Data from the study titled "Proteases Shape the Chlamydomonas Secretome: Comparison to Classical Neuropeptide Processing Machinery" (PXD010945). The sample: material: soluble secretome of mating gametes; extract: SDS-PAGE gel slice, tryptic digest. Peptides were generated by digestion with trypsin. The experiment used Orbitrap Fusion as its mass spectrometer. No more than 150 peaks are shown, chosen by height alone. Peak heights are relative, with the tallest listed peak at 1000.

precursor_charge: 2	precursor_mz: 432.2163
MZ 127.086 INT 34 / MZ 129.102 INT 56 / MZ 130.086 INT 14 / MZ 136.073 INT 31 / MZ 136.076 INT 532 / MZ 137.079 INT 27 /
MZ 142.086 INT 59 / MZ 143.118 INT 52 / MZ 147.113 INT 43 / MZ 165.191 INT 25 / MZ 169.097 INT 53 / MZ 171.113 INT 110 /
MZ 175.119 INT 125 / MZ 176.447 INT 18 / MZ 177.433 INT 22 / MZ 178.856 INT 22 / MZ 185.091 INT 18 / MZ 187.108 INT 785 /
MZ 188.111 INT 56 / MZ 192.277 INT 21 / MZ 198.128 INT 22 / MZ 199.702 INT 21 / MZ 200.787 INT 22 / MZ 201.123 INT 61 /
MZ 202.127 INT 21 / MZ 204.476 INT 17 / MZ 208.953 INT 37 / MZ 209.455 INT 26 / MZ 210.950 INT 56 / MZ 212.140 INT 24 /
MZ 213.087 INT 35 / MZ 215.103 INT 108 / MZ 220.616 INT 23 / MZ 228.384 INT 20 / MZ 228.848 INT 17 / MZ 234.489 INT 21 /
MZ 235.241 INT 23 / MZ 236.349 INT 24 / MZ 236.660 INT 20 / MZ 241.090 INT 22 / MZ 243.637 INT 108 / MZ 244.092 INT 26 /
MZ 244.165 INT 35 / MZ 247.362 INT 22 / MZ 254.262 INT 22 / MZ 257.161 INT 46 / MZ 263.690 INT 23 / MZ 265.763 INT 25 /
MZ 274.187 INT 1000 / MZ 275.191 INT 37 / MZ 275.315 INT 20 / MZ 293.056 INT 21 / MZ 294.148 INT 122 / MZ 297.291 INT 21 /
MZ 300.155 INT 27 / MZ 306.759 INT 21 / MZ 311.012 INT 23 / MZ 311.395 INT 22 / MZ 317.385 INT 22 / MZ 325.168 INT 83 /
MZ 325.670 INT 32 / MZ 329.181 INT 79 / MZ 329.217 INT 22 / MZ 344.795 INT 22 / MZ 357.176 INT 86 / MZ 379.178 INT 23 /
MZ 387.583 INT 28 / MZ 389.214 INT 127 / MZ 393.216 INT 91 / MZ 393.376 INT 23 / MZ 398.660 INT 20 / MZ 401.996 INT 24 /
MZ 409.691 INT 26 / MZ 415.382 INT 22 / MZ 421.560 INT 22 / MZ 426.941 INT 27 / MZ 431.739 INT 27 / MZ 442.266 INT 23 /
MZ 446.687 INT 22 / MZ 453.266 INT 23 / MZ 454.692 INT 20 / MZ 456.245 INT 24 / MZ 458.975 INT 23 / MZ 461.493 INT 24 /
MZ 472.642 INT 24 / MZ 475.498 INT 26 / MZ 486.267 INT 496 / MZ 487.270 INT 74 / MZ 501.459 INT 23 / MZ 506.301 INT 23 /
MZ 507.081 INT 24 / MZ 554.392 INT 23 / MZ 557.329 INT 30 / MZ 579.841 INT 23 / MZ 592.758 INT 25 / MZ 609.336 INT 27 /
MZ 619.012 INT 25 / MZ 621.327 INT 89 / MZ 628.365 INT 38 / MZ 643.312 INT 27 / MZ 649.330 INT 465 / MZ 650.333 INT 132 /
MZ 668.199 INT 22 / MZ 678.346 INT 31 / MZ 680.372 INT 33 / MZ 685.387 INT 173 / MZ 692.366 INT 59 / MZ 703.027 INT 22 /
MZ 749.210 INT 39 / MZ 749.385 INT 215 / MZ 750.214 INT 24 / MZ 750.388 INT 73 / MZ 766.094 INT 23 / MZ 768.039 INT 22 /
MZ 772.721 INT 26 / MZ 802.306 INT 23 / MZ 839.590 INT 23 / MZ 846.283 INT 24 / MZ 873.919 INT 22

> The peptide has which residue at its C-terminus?
Arginine, symbol R.

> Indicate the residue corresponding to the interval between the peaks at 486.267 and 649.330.
Gap 163.063: tyrosine (Y), residue mass 163.063.

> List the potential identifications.
DVYPDVR - fairly high, 95%

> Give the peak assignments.
| m/z | ion |
|---|---|
| 136.076 | Imm-Y |
| 137.079 | Imm-Y 13C |
| 175.119 | y(1) |
| 185.091 | int. PD-CO |
| 187.108 | a(2) |
| 188.111 | a(2) 13C |
| 213.087 | int. PD |
| 215.103 | b(2) |
| 243.637 | y(4)^2 |
| 257.161 | y(2)-NH3 |
| 274.187 | y(2) |
| 275.191 | y(2) 13C |
| 325.168 | y(5)^2 |
| 325.670 | y(5)^2 13C |
| 389.214 | y(3) |
| 486.267 | y(4) |
| 487.270 | y(4) 13C |
| 649.330 | y(5) |
| 650.333 | y(5) 13C |

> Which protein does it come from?
Phosphatase PP2A regulatory subunit A/Splicing factor 3B subunit 1-like HEAT repeat domain-containing protein (CHLRE_11g477300v5, A0A2K3D8G0), residues 368 to 374.

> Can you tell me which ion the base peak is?
At m/z 274.187 the ion is y(2), which denotes the last 2 residues (VR), charge 1+.

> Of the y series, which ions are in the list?
y1, y2, y3, y4 and y5.

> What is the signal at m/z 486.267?
m/z 486.267 is due to y(4), that is, the last 4 residues (PDVR), charge 1+.